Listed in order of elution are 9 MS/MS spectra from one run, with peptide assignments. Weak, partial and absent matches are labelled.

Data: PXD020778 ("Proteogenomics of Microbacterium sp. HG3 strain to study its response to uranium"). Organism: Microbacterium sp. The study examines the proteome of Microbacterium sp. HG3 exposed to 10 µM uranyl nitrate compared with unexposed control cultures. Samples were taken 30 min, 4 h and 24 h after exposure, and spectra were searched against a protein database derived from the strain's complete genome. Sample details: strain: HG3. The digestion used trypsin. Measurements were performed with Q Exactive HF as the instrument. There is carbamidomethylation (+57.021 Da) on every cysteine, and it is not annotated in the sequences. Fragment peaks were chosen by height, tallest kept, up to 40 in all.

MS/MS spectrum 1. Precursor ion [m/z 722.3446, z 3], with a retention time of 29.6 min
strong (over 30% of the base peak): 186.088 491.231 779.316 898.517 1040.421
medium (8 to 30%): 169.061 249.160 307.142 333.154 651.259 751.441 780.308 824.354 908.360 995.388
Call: ANGVKPALFSANSEGACPSCK
Estimated probability: 0.90
Runners-up: nothing close
Order not fixed by the main ion series: A1-N2, G3-L8, S10-N12, G15-A16, P18-S19, C20-K21
Interpreted peaks:
b2-NH3 169.061
b2 186.088
y2 307.142
y4 491.231
y5 651.259
b8 751.441
y7 779.316
b9 898.517
y8 908.360
y9 995.388

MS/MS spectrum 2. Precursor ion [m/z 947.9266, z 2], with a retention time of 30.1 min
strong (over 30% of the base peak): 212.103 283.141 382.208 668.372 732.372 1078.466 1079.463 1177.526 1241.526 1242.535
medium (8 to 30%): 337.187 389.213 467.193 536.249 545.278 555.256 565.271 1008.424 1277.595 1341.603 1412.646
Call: ASNPNAVYACDPVM(ox)GNAK
Estimated probability: 0.90
Runners-up: nothing close
Order not fixed by the main ion series: A1-A6, A9-D11, P12-V13, G15-K18
Interpreted peaks:
int NP 212.103
int PNA 283.141
int PNAV 382.208
y4 389.213
b5-NH3 467.193
y5 536.249
b6 555.256
y7-CH4SO 668.372
y7 732.372
y10 1078.466
y10 isotope 1079.463
y11-CH4SO 1177.526
y11 1241.526
b12-H2O 1242.535
b13-H2O 1341.603

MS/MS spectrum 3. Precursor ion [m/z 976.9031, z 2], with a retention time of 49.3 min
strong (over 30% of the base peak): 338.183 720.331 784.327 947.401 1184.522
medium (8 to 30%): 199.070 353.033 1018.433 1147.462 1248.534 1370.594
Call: ESSQSWTEAYPSM(ox)DYR
Estimated probability: 0.90
Runners-up: nothing close
Order not fixed by the main ion series: E1-W6, P11-D14, Y15-R16
Interpreted peaks:
b2-H2O 199.070
y2 338.183
y6-CH4SO 720.331
y6 784.327
y7 947.401
y8 1018.433
y9 1147.462
y10-CH4SO 1184.522
y10 1248.534

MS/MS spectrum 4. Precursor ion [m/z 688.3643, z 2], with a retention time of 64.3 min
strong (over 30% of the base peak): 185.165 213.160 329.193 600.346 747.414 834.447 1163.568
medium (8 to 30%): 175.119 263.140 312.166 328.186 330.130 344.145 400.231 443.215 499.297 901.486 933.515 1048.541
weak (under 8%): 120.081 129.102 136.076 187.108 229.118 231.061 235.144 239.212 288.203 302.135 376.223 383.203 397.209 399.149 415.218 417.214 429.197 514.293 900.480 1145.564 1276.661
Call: VLDDVSFTVAPGR
Estimated probability: 0.99
Runners-up: nothing close
Order not fixed by the main ion series: P11-G12
Interpreted peaks:
imm F 120.081
y1 175.119
a2 185.165
int VS 187.108
b2 213.160
int LD 229.118
int DD 231.061
int DVS 302.135
y3-NH3 312.166
b3 328.186
y3 329.193
int DDV 330.130
int LDD 344.145
y4-NH3 383.203
y4 400.231
a4 415.218
b4 443.215
y5 499.297
y6 600.346
y7 747.414
y8 834.447
y9 933.515
y10 1048.541
y11-H2O 1145.564
y11 1163.568
y12 1276.661

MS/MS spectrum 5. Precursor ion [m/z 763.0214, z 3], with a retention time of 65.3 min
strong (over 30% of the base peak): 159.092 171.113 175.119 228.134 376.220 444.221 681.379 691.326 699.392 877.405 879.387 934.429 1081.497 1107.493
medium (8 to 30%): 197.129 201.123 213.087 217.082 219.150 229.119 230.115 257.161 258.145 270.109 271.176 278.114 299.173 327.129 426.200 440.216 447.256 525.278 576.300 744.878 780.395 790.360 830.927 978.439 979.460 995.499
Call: YNEDKSAAVEVFGWDEATQK
Estimated probability: 0.99
Runners-up: nothing close
Order not fixed by the main ion series: Y1-N2, E3-A8, V9-E10, T18-K20
Interpreted peaks:
imm W 159.092
int VE-CO 201.123
int VE 229.119
int TQ 230.115
y2-H2O 257.161
y2-NH3 258.145
b2 278.114
y3 376.220
y4 447.256
y5 576.300
y6 691.326
b14-NH3++ 790.360
y7 877.405
b8 879.387
y8 934.429
y9 1081.497
b10 1107.493
Likely also present: AVGASELTAPDYVSIDVRPGDR (3+), giving b2 171.113, y1 175.119, b3 228.134, b4 299.173, y4 444.221, y6 699.392

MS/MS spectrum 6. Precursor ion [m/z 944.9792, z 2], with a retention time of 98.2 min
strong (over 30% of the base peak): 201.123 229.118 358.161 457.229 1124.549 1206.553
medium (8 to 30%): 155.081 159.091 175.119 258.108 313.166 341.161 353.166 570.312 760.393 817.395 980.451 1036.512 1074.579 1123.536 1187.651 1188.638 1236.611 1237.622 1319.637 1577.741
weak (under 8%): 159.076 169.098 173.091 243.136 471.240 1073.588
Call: DIEVLLPEYPTDDLEK
Estimated probability: 0.90
Runners-up: nothing close
Order not fixed by the main ion series: D1-I2, P7-E8, P10-K16
Interpreted peaks:
a2 201.123
b2 229.118
int IE 243.136
b3 358.161
b4 457.229
b5 570.312
y7 817.395
y8 980.451
y10 1206.553
y11 1319.637

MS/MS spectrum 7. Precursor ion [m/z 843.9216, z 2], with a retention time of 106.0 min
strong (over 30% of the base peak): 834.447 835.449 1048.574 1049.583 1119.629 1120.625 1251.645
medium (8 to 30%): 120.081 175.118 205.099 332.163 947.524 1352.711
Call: FGMTMATLGLAAEFAR
Estimated probability: 0.90
Runners-up: nothing close
Order not fixed by the main ion series: F1-G2, M3-M5, G9-A15
Interpreted peaks:
imm F 120.081
y1 175.118
b2 205.099
y8 834.447
y8 isotope 835.449
y9 947.524
y10 1048.574
y11 1119.629

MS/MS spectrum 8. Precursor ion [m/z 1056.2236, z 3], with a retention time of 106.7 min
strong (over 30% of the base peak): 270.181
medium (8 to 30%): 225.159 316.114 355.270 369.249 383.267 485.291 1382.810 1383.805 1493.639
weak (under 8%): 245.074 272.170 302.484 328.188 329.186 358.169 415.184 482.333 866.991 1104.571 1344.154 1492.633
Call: GIVIVDEAYQEFAPHDAVSALTLLEGRPR
Estimated probability: 0.60
Runners-up: nothing close
Interpreted peaks:
int DE 245.074
b3 270.181
y2 272.170
int DEA 316.114
int IVD 328.188
a4 355.270
b4 383.267
int VDEA 415.184
b5 482.333
y4 485.291
y13 1382.810
y13 isotope 1383.805

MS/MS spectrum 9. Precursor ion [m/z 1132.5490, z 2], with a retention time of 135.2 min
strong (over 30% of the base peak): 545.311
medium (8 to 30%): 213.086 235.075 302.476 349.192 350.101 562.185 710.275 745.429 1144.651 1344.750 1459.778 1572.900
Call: M(ox)SDPDMIDSIIDAVSIPVMAK
Estimated probability: 0.90
Runners-up: nothing close
Order not fixed by the main ion series: M1-S2, P4-D5, M6-V14, S15-I16, P17-V18, M19-K21
Interpreted peaks:
int DP 213.086
b2 235.075
y3 349.192
b3 350.101
y5 545.311
b5 562.185
y7 745.429